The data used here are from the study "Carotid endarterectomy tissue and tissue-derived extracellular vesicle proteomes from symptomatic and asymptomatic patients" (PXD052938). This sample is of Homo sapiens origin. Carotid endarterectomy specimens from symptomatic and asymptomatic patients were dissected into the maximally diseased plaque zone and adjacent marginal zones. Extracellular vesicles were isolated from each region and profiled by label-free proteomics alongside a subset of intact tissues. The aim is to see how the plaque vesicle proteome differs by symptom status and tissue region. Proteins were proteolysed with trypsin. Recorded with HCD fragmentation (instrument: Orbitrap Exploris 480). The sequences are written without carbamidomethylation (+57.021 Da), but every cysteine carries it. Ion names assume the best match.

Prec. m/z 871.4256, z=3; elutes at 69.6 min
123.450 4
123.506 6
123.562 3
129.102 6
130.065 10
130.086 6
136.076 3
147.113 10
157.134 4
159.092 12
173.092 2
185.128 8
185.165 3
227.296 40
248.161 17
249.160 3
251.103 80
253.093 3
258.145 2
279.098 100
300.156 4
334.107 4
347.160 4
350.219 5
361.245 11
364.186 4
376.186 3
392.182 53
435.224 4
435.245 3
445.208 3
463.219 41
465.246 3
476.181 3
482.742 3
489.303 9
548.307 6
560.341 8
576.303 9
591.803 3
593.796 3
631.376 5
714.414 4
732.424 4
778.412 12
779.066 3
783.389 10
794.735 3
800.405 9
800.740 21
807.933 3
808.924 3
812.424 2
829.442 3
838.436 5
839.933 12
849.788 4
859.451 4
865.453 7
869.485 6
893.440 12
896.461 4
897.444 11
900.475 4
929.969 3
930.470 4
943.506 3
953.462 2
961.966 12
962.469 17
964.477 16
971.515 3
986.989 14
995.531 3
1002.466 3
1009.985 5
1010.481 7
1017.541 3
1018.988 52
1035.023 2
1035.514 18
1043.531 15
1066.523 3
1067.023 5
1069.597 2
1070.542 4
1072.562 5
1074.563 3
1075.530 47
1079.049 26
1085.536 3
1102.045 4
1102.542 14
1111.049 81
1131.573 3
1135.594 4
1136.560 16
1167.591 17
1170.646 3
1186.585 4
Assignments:
- y1-18, 129.102
- y1-17, 130.086
- immonium Y, 136.076
- y1, 147.113
- int. IA-28, 157.134
- immonium W, 159.092
- int. TA, 173.092
- int. IA, 185.128
- y2, 248.161
- a2, 251.103
- b2, 279.098
- int. ADM[+15.9949], 334.107
- y3, 361.245
- a3, 364.186
- b3, 392.182
- a4, 435.224
- b4-18, 445.208
- b4, 463.219
- y9^2, 482.742
- y4, 489.303
- y5, 560.341
- b5, 576.303
- b10-17^2, 593.796
- y6, 631.376
- y7-64, 714.414
- y7, 778.412
- y14^2, 783.389
- y15-64^2, 807.933
- y8-64, 829.442
- y15^2, 839.933
- y8, 893.440
- y16^2, 897.444
- y9-64, 900.475
- y17-64^2, 929.969
- y17-64^2 iso1, 930.470
- y17-17^2, 953.462
- y17^2, 961.966
- y17^2 iso1, 962.469
- y9, 964.477
- y10-64, 971.515
- y18-64^2, 986.989
- y18-18^2, 1009.985
- y18-17^2, 1010.481
- y18^2, 1018.988
- y10, 1035.514
- y19-64^2, 1043.531
- y19-18^2, 1066.523
- y19-17^2, 1067.023
- y11-64, 1072.562
- y19^2, 1075.530
- y20-64^2, 1079.049
- y20-18^2, 1102.045
- y20-17^2, 1102.542
- y20^2, 1111.049
- y21-64^2, 1135.594
- y11, 1136.560
- y21^2, 1167.591
Top candidate: DYIALNEDLRSWTAADM[+15.9949]AAQITK, near certain
Mods: oxidation on M17
Molecular formula: C113H178N30O39S
Monoisotopic mass: 2611.2588 Da
Bond coverage: 19 of 22
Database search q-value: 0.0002
Neutral mass: 2611.255 Da
Order not fixed by the main ion series: D1-Y2, R10-W12
Likely co-fragmented peptide: VIHDNFGIVEGLM[+15.9949]TTVHAITATQK (3+, m/z 871.12): b3 350.219, b4 465.246, y5 548.307, y7 732.424, y8 869.485, b8 896.461, b9 995.531, y10 1069.597, y11 1170.646